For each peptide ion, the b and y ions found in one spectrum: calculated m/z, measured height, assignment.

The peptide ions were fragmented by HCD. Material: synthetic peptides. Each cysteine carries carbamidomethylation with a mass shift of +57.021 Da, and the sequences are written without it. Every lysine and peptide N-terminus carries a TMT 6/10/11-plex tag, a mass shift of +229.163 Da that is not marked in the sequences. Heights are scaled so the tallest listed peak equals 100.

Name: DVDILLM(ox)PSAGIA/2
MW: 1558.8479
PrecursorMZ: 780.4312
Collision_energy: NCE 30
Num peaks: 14
203.139 2 y2
260.160 1 y3
331.198 2 y4
345.197 2 b1
444.266 2 b2
515.282 32 y6
559.292 11 b3
662.318 3 y7
672.377 22 b4
785.461 51 b5
898.545 65 b6
1045.580 100 b7
1229.665 2 b9
1357.724 5 b11

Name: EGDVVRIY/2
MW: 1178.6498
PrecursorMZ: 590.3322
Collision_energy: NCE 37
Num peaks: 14
182.081 12 y1
295.165 7 y2
359.213 11 b1
416.234 4 b2
443.253 79 b6²⁺
451.266 5 y3
499.795 8 b7²⁺
531.261 100 b3
550.335 6 y4
630.330 91 b4
649.403 68 y5
729.398 36 b5
764.430 4 y6
821.452 35 y7

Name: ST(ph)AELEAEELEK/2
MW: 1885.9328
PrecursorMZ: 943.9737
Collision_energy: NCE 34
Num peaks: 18
317.202 32 b1
376.276 100 y1
498.216 28 b2
505.318 41 y2
569.253 7 b3
618.402 38 y3
698.296 28 b4
747.445 28 y4
811.380 8 b5
876.488 24 y5
940.423 11 b6
947.525 49 y6
1076.567 27 y7
1140.502 5 b8
1189.651 35 y8
1269.545 5 b9
1318.694 23 y9
1389.731 49 y10

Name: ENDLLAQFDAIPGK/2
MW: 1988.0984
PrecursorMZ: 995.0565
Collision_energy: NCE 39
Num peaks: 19
359.213 7 b1
376.276 18 y1
433.297 5 y2
473.256 4 b2
530.350 100 y3
588.283 49 b3
643.434 7 y4
701.367 26 b4
714.471 8 y5
814.451 22 b5
829.498 2 y6
885.488 16 b6
976.567 4 y7
1013.547 9 b7
1160.615 2 b8
1175.662 4 y9
1275.642 15 b9
1346.679 8 b10
1459.763 5 b11

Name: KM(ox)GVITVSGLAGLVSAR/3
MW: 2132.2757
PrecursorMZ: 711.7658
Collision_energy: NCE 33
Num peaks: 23
175.119 33 y1
294.218 6 b1²⁺
333.188 11 y3
396.246 6 b3²⁺
445.780 61 b4²⁺
502.322 67 b5²⁺
545.341 6 y5
552.846 83 b6²⁺
602.362 89 y6
645.896 39 b8²⁺
673.399 56 y7
674.407 56 b9²⁺
730.949 33 b10²⁺
734.464 17 b2
766.468 22 b11²⁺
786.483 17 y8
794.978 33 b12²⁺
843.505 50 y9
851.521 6 b13²⁺
930.537 100 y10
1029.605 28 y11
1130.653 39 y12
1243.737 22 y13

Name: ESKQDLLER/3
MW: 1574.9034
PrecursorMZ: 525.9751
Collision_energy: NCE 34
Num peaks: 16
175.119 78 y1
304.162 3 y2
359.213 7 b1
402.255 5 b3²⁺
417.246 2 y3
446.245 2 b2
466.284 6 b4²⁺
523.798 100 b5²⁺
530.330 33 y4
565.840 2 y7²⁺
580.340 34 b6²⁺
609.356 9 y8²⁺
636.882 23 b7²⁺
645.357 1 y5
701.403 43 b8²⁺
773.415 1 y6

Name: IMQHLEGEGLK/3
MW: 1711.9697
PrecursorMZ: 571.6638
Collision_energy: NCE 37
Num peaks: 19
343.254 9 b1
370.210 55 b4²⁺
376.276 27 y1
426.752 9 b5²⁺
474.295 22 b2
489.360 7 y2
491.273 8 b6²⁺
519.784 6 b7²⁺
546.381 29 y3
556.319 2 y8²⁺
584.305 2 b8²⁺
602.353 100 b3
612.816 3 b9²⁺
675.424 7 y4
732.445 34 y5
739.412 22 b4
852.496 1 b5
861.488 29 y6
974.572 7 y7

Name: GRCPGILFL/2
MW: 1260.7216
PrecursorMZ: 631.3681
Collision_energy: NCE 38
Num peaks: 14
132.102 5 y1
279.170 40 y2
350.692 2 b4²⁺
379.202 30 b5²⁺
392.254 2 y3
435.745 70 b6²⁺
443.293 7 b2
492.287 100 b7²⁺
565.821 49 b8²⁺
603.323 2 b3
659.413 6 y6
757.398 9 b5
870.482 27 b6
983.566 21 b7

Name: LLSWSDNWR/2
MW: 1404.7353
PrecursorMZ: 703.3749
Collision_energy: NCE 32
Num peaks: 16
175.119 29 y1
343.254 55 b1
361.198 7 y2
456.338 36 b2
475.241 100 y3
543.370 24 b3
590.268 4 y4
677.300 9 y5
729.450 12 b4
816.482 11 b5
863.379 13 y6
931.509 84 b6
950.411 39 y7
1045.552 32 b7
1063.496 61 y8
1231.631 13 b8

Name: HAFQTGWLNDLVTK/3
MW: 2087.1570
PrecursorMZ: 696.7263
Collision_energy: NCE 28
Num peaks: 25
357.200 5 b4²⁺
367.229 3 b1
376.276 23 y1
407.724 4 b5²⁺
436.235 20 b6²⁺
438.266 4 b2
477.323 100 y2
529.274 37 b7²⁺
576.392 65 y3
585.335 8 b3
585.817 24 b8²⁺
642.838 10 b9²⁺
689.476 20 y4
700.351 88 b10²⁺
713.393 12 b4
756.893 17 b11²⁺
804.503 13 y5
806.428 3 b12²⁺
814.441 6 b5
871.462 16 b6
918.546 20 y6
1031.630 5 y7
1057.542 10 b7
1170.626 5 b8
1399.696 1 b10

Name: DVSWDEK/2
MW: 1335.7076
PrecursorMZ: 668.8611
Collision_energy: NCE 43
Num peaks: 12
345.197 100 b1
376.276 23 y1
444.266 23 b2
505.318 29 y2
531.298 21 b3
620.345 9 y3
717.377 2 b4
806.425 4 y4
832.404 15 b5
893.457 4 y5
961.446 2 b6
992.525 3 y6